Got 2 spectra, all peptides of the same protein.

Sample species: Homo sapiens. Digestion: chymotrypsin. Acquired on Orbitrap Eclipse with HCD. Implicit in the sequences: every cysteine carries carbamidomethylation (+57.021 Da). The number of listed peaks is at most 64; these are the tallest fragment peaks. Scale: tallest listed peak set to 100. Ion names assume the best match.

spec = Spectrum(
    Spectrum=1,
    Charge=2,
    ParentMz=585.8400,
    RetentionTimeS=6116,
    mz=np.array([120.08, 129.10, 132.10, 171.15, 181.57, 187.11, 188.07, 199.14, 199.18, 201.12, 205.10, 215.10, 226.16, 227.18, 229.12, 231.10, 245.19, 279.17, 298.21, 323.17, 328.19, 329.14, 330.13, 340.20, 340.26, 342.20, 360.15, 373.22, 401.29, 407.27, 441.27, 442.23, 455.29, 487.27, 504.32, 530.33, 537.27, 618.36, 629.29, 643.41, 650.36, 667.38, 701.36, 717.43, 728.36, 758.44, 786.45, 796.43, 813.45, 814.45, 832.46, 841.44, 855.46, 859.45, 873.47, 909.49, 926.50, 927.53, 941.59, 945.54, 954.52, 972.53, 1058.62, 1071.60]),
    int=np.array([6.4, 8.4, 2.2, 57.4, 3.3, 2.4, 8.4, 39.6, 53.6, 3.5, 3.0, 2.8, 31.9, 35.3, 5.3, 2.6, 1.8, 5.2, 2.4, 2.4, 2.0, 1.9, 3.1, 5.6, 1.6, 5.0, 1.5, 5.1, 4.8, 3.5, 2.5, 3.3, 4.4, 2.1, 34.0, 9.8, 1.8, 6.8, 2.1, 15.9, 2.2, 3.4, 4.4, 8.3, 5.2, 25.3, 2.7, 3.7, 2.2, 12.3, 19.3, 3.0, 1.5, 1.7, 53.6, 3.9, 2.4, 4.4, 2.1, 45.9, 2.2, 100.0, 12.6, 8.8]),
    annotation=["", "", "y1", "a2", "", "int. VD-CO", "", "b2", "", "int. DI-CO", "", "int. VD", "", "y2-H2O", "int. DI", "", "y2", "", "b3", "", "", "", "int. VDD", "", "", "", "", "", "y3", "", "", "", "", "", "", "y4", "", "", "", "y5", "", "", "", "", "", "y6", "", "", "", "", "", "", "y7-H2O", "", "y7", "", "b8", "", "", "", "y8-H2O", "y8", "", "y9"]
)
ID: VVVDDIERLL - 99%

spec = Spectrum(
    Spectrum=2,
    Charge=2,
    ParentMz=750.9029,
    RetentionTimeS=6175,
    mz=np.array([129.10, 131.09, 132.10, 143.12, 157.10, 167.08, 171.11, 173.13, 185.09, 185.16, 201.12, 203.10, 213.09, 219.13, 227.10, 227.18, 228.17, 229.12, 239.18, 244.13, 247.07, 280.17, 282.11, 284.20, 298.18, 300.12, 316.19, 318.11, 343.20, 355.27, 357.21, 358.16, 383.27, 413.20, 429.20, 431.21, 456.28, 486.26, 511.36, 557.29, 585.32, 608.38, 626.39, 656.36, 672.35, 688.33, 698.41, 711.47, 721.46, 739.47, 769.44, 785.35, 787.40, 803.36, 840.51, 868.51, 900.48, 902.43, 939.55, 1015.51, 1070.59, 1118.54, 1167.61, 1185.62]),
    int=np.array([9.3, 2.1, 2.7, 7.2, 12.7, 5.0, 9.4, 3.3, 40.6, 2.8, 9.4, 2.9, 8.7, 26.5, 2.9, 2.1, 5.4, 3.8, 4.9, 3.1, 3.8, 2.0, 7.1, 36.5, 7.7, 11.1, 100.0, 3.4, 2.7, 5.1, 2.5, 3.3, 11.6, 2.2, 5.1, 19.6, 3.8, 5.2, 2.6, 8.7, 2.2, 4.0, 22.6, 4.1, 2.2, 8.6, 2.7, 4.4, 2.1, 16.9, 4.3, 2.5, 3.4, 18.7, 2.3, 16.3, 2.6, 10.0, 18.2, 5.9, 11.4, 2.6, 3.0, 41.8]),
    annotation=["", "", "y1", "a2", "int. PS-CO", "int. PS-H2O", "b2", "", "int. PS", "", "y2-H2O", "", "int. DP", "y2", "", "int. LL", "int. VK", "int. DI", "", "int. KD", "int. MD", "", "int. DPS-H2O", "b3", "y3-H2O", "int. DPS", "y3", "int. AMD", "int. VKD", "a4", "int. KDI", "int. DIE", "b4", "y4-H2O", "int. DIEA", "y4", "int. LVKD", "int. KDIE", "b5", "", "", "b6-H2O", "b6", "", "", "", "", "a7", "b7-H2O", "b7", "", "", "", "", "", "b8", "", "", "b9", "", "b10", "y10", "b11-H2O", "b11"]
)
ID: GLLVKDIEAMDPSI - 99%

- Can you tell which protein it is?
  Vesicle-fusing ATPase (NSF, P46459).

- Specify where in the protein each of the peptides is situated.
  GLLVKDIEAMDPSI (146-159), VVVDDIERLL (600-609).

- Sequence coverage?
  Sequence coverage is 3% (24 of 744 residues).